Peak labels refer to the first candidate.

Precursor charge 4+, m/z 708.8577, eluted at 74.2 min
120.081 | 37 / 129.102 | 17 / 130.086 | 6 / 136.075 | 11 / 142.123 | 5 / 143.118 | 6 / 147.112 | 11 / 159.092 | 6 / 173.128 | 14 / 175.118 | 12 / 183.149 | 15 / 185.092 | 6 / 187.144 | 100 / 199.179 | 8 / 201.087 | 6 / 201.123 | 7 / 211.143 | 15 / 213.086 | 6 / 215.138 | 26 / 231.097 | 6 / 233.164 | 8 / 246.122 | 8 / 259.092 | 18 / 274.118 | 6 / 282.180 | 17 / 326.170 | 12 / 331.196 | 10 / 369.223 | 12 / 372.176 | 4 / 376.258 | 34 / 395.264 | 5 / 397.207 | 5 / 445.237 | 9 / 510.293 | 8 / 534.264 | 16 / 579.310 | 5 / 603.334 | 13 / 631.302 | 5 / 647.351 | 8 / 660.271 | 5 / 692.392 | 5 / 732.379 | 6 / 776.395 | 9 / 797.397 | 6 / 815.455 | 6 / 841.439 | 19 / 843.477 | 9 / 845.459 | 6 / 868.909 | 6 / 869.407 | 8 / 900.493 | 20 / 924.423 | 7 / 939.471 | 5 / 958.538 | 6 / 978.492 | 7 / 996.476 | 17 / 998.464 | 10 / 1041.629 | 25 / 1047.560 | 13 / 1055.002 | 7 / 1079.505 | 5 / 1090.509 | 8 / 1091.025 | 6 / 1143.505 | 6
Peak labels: 129.102 y1-H2O, 130.086 y1-NH3, 147.112 y1, 187.144 a2, 215.138 b2, 282.180 internal PLA, 326.170 internal LDP, 331.196 y3, 395.264 internal PLAL, 397.207 internal DPLA, 445.237 y4, 631.302 y6, 797.397 y22 3+, 841.439 y8, 868.909 y16 2+, 869.407 y16 2+ isotope, 924.423 y17-NH3 2+, 978.492 y9, 998.464 y18 2+, 1055.002 y19 2+, 1090.509 y20 2+
Likeliest peptide: TILDPLALMQGSQNEDKHPLADNPSK
Match probability: 0.90
Precursor mass error: -3.8 ppm
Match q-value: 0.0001
Taxon: Mus musculus
Observed mass: 2831.402 Da
Stretches of unproven order: T1-I2, L3-D4, P5-L6, M9-Q10, G11-K17, P19-L20, A21-D22, P24-S25
Probable co-eluting peptide: SWM[+15.9949]GYELPFDR, 2+, precursor 708.81. Ions: 175.118 y1, 274.118 b2, 534.264 y4, 647.351 y5, 776.395 y6, 996.476 y8, 1143.505 y9

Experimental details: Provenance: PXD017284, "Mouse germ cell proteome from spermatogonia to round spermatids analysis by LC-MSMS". Sample species: Mus musculus. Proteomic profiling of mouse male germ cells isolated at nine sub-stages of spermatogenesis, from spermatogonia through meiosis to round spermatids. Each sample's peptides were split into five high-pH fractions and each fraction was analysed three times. Conditions of this sample: material: male germ cells; fraction: fraction 3. Digestion of the proteins employed trypsin. Instrument and fragmentation method: Q Exactive HF, HCD.